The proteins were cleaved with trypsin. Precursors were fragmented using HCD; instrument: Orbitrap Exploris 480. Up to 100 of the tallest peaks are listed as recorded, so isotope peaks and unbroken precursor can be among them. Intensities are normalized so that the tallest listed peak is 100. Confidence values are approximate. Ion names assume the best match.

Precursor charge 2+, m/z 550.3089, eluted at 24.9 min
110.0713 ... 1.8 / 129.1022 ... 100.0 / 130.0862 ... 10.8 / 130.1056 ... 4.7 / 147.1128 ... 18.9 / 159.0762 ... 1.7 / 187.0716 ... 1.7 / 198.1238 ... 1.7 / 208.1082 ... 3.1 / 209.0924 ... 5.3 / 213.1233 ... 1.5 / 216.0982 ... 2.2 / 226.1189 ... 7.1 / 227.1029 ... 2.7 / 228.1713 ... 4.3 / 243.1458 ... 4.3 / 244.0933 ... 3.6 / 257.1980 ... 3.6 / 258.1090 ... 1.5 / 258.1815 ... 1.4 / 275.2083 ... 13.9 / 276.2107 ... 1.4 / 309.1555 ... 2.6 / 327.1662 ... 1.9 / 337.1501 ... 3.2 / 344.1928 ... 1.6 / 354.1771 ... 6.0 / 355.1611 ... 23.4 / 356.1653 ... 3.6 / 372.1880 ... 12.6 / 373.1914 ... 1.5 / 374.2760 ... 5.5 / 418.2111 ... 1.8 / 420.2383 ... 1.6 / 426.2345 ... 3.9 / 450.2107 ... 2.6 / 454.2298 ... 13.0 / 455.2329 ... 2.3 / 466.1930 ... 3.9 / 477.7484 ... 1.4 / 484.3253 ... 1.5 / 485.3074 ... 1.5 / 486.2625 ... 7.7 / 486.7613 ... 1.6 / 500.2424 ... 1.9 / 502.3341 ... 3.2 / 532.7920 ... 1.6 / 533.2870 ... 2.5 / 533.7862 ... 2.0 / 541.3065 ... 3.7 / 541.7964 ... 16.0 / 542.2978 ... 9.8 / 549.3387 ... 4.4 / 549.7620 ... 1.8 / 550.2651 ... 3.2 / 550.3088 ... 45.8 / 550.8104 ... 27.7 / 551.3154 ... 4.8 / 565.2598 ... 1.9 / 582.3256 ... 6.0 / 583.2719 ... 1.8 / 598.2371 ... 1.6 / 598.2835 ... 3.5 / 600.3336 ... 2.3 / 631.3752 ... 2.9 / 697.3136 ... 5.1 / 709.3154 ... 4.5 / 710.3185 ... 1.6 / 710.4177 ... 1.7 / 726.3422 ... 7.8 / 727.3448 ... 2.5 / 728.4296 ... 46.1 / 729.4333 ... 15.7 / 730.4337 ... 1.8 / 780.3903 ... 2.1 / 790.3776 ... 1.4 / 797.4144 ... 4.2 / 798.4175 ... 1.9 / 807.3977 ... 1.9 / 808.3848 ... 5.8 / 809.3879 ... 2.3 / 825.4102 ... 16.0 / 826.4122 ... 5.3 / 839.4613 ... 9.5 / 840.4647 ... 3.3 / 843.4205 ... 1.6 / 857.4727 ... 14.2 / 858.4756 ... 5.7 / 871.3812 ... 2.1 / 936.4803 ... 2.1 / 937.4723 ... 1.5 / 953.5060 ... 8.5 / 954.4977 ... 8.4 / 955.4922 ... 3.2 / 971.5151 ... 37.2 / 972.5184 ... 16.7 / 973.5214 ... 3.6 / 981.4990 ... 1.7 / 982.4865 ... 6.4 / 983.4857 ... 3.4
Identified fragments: 129.1022 is y1-H2O; 130.0862 is y1-NH3; 130.1056 is y1-H2O 13C; 147.1128 is y1; 209.0924 is int(EP-H2O); 216.0982 is int(NE-CO); 226.1189 is b2-NH3; 227.1029 is int(EP); 228.1713 is int(VK); 243.1458 is b2; 244.0933 is int(NE); 257.1980 is y2-H2O; 258.1090 is int(EQ); 258.1815 is y2-NH3; 275.2083 is y2; 276.2107 is y2 13C; 344.1928 is a3; 354.1771 is b3-H2O; 355.1611 is b3-NH3; 356.1653 is b3-NH3 13C; 372.1880 is b3; 373.1914 is b3 13C; 374.2760 is y3; 420.2383 is y7-H2O^2; 454.2298 is int(PEQV); 455.2329 is int(PEQV) 13C; 477.7484 is y8-NH3^2; 484.3253 is y4-H2O; 485.3074 is y4-NH3; 486.2625 is y8^2; 486.7613 is y8^2 13C; 502.3341 is y4; 541.3065 is p-H2O^2; 541.7964 is p-NH3^2; 542.2978 is p-NH3^2 13C; 550.3088 is p^2; 550.8104 is p^2 13C; 551.3154 is p^2 13C2; 582.3256 is int(PEQVK); 598.2835 is b5; 631.3752 is y5; 709.3154 is b6-NH3; 710.3185 is b6-NH3 13C; 710.4177 is y6-H2O; 726.3422 is b6; 727.3448 is b6 13C; 728.4296 is y6; 729.4333 is y6 13C; 730.4337 is y6 13C2; 797.4144 is a7; 798.4175 is a7 13C; 807.3977 is b7-H2O; 808.3848 is b7-NH3; 809.3879 is b7-NH3 13C; 825.4102 is b7; 826.4122 is b7 13C; 839.4613 is y7-H2O; 840.4647 is y7-H2O 13C; 857.4727 is y7; 858.4756 is y7 13C; 936.4803 is b8-NH3; 953.5060 is b8; 954.4977 is y8-NH3; 971.5151 is y8; 972.5184 is y8 13C; 973.5214 is y8 13C2
Putative IDs:
- KNEPEQVKK, probability 0.99
PTMs: none | Formula: C47H82N14O16 | Calculated mass: 1098.6033 Da | Matched intensity: 88% | Measured neutral mass: 1098.603 Da